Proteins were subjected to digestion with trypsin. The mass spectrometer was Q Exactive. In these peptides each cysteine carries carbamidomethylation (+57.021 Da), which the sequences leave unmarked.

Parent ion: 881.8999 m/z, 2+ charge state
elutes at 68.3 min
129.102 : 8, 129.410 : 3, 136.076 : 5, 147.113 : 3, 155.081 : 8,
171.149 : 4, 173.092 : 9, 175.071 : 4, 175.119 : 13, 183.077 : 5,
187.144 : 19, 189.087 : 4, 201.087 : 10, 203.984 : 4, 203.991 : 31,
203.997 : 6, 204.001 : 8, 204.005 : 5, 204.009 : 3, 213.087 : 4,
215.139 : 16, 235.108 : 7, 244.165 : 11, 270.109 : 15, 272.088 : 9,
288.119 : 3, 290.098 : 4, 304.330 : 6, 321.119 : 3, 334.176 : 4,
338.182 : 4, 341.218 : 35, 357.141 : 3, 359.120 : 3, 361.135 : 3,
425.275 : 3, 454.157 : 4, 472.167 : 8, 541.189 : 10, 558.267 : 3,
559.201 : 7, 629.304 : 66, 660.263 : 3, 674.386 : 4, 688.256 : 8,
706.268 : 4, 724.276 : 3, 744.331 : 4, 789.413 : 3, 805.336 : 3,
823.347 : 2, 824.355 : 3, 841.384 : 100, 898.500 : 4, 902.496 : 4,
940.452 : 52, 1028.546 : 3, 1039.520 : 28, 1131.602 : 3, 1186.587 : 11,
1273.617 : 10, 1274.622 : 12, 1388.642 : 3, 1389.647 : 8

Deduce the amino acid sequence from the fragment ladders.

Precursor at m/z 881.8999 and 2+, hence neutral mass 1761.785 Da.

Beginning at water plus a proton (19.018), read the y ions from the C-terminus:
y1 175.119: +156.101 = R
y2 338.182: +163.063 = Y
y4 558.267: +220.085 = a gap that may be G + Y (this step gives no order)
y5 629.304: +71.037 = A
y6 744.331: +115.027 = D
y7 841.384: +97.053 = P
y8 940.452: +99.068 = V
y9 1039.520: +99.068 = V
y10 1186.587: +147.067 = F
y11 1273.617: +87.030 = S
y12 1388.642: +115.025 = D
Remainder from the last y ion to MH+: 374.15 = a gap (residues unknown)

b fragments, read from the N-terminus, starting with one proton (1.007):
b2 201.087: +200.080 = a gap that may be A + E (this step gives no order)
b3 288.119: +87.032 = S
b? 724.276: +436.157 = a gap (residues unknown)
b? 823.347: +99.071 = V

b 288.119 plus y 1388.642 differs from the neutral mass plus two protons by 87.04 = S

These singly charged ions give only part of the sequence: {200.080}SSDSFVVPDA{220.085}YR.

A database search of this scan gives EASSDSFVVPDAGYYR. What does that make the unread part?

200.080 Da is EA, whose residues add up to 200.080.
220.085 Da is GY, whose residues add up to 220.085.
The whole peptide comes to 1761.785 Da, against 1761.785 measured.

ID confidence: high
Peak identities:
y_1	175.119
y_2	338.182
y_4	558.267
y_5	629.304
y_6	744.331
y_7	841.384
y_8	940.452
y_9	1039.520
y_10	1186.587
y_11	1273.617
y_12	1388.642
b_2	201.087
b_3	288.119
b_7	724.276
b_8	823.347
y_7-NH3	824.355
b_2-H2O	183.077
b_3-H2O	270.109
b_4-H2O	357.141
b_5-H2O	472.167
b_6-H2O	559.201
b_7-H2O	706.268
b_8-H2O	805.336
a_2	173.092
internal SS	175.071
internal PD	213.087
internal SF	235.108
internal SSD-H2O	272.088
internal SSD	290.098
internal SFV	334.176
internal ASSD	361.135
immonium Y	136.076
y_11 iso1	1274.622